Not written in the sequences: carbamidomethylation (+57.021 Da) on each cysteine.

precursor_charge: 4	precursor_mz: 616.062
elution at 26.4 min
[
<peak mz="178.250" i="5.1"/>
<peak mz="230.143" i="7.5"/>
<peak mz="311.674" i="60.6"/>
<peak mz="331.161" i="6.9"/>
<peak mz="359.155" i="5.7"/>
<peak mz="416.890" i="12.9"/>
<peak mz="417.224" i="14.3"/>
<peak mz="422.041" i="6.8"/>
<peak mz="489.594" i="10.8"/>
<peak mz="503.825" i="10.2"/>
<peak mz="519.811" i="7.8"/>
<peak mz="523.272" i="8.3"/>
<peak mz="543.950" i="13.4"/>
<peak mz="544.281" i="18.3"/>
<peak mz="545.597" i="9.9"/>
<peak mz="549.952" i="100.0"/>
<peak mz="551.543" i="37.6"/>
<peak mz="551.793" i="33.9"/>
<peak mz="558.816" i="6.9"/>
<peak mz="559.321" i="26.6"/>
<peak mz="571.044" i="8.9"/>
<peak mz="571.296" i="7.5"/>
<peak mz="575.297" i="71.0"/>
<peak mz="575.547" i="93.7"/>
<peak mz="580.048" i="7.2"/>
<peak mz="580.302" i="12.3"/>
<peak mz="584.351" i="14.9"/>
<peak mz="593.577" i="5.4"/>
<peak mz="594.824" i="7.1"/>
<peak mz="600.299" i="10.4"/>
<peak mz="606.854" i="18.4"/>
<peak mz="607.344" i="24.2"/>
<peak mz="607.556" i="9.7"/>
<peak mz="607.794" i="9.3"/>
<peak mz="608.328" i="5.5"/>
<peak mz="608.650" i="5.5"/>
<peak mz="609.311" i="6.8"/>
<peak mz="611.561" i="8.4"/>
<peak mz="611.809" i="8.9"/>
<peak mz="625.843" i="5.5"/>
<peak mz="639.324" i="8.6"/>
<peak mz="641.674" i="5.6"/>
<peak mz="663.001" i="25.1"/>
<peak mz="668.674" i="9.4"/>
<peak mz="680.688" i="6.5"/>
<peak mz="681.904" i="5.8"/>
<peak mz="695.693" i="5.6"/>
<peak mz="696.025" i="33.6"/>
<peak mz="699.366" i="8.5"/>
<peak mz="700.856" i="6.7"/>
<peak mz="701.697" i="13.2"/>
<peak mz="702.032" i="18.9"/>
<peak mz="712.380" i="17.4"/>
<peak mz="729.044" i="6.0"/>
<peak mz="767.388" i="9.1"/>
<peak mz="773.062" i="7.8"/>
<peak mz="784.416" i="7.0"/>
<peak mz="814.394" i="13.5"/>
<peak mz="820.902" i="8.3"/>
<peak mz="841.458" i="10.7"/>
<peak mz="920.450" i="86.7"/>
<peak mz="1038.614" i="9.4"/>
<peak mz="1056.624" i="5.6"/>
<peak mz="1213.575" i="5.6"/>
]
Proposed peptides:
1. GSDVVAAVDRQDRAQAAEQRRY (high)
Mods: none; Matched intensity: 38%; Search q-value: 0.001; From protein: Transcription factor 25 (CHLRE_11g467639v5, A0A2K3D7J0); Position in protein: 223-244; Organism: Chlamydomonas reinhardtii; Order not shown by the fragments: G1-S2, D3-V4, R10-D12, R13-E18, Q19-Y22
Marked peaks: {"y4^2": 311.674, "a4": 331.161, "b4": 359.155, "y10^3": 416.890, "y10^3 isotope": 417.224, "y13^3": 549.952, "y20^4": 580.048, "y20^4 isotope": 580.302, "b7": 600.299, "prec-H2O^4": 611.561, "prec-NH3^4": 611.809, "y17^3": 668.674, "b8": 699.366, "y18^3": 701.697, "y18^3 isotope": 702.032, "y20^3": 773.062, "b9": 814.394, "b18^2": 920.450, "b12": 1213.575}

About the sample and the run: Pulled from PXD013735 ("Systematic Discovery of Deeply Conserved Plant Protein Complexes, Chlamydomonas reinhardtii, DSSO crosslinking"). The sample under study is from Chlamydomonas reinhardtii. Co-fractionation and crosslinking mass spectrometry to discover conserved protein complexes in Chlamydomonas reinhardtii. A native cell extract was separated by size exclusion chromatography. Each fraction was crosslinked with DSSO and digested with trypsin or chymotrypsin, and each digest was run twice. Proteolysis: chymotrypsin. The measurements used Orbitrap Fusion Lumos as the mass spectrometer and CID for fragmentation.